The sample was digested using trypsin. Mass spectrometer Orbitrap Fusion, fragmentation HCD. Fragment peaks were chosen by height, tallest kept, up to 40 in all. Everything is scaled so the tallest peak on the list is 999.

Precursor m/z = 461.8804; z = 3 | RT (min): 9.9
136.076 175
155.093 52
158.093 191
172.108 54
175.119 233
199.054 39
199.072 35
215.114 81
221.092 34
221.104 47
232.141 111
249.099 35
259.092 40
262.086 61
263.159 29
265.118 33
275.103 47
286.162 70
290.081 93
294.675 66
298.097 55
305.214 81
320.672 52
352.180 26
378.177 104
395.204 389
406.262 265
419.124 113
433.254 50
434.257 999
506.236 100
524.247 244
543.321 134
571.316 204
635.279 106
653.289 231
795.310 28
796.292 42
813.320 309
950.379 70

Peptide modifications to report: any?
Yes, the following: a TMTpro tag on the N-terminus and carbamidomethylation on C3.

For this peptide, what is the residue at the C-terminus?
Arginine, i.e. R.

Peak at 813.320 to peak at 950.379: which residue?
Between the peaks lies a gap of 137.059, matching histidine (H), for which the residue mass is 137.059.

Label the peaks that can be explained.
y1 +R	175.119
y2 +G	232.141
y3 +Y	395.204
y4 +E	524.247
y5 +E	653.289
y6 +C[Carbamidomethyl]	813.320
y7 +H	950.379
b1 +[TMTpro]-E	434.257
b2 +H	571.316
b2++	286.162
y1-NH3	158.093
y2-NH3	215.114
y3-NH3	378.177
y4-H2O	506.236
y5-H2O	635.279
y6-H2O	795.310
y6-NH3	796.292
a1	406.262
a2	543.321
int YG	221.092
int EE	259.092
int C[Carbamidomethyl]E-CO	262.086
int C[Carbamidomethyl]E	290.081
int HC[Carbamidomethyl]	298.097
int C[Carbamidomethyl]EE	419.124
Imm-Y	136.076
whole tag	305.214

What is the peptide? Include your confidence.
[TMTpro]-EHC[Carbamidomethyl]EEYGR
Probability: 99%